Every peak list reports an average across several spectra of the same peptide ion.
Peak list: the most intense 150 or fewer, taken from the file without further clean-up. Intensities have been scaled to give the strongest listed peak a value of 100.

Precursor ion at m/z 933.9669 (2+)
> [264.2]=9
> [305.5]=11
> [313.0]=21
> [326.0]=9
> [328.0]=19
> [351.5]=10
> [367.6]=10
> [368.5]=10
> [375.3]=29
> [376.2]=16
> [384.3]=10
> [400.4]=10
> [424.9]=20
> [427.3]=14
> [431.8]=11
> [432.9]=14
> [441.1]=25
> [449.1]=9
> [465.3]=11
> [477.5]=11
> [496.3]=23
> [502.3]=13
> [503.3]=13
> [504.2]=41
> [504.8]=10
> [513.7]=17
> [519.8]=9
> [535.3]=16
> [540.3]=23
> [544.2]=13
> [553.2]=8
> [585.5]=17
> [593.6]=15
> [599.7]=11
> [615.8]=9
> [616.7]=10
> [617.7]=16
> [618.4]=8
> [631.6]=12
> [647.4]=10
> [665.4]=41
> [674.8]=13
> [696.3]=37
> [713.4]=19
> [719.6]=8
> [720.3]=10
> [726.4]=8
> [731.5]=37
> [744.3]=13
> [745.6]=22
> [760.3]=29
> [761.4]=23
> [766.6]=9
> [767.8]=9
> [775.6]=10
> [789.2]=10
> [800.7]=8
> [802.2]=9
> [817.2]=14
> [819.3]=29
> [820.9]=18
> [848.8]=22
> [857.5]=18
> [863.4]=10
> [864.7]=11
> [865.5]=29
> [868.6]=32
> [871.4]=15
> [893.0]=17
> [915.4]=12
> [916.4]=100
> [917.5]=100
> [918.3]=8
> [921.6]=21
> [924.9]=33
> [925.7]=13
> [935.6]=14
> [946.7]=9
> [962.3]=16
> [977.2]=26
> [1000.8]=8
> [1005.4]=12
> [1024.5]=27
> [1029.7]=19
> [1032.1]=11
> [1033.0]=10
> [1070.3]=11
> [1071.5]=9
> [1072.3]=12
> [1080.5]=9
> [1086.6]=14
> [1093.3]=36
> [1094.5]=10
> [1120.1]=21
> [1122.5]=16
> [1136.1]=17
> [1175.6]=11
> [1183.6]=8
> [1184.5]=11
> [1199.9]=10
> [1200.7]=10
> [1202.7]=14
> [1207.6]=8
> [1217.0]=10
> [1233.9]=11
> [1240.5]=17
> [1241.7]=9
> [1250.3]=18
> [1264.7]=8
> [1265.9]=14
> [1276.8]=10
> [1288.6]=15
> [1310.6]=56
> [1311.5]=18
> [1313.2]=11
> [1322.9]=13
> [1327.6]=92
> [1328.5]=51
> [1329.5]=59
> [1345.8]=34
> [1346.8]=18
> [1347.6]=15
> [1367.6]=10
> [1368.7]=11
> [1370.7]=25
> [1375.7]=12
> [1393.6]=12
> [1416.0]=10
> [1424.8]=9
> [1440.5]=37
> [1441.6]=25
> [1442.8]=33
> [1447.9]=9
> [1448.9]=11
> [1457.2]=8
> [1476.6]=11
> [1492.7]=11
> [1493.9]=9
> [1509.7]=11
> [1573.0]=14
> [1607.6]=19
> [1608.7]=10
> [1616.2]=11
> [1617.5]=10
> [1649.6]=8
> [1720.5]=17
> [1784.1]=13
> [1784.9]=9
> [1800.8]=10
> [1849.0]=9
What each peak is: 375.3 (y3 +NNK), 504.2 (y4 +E), 731.5 (y6 +NL), 1093.3 (y9 +M[Oxidation]NT), 1240.5 (y10 +F), 1327.6 (y11 +S), 1440.5 (y12 +I), 328.0 (b3 +IVD), 427.3 (b4 +V), 540.3 (b5 +I), 921.6 (b8 +SFM[Oxidation]), 1492.7 (b13), 713.4 (y6-18), 1310.6 (y11-17), 868.6 (y15-18^2+), 924.9 (parent-18^2+), 1094.5 (y9 isotope), 1311.5 (y11-17 isotope), 1328.5 (y11 isotope), 1441.6 (y12 isotope)
Candidate: IVDVISFM[Oxidation]NTNLENNK (prob. 0.99)
Mods: oxidation on M8 | Elemental formula: C80H131N21O28S | Matched intensity: 24% | Backbone bonds with an ion: 9 of 15 | Protein's organism: Plasmodium falciparum

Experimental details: organism=Plasmodium falciparum. Fragmented using CID. Fragment masses are of low resolution, good to about 0.5 m/z.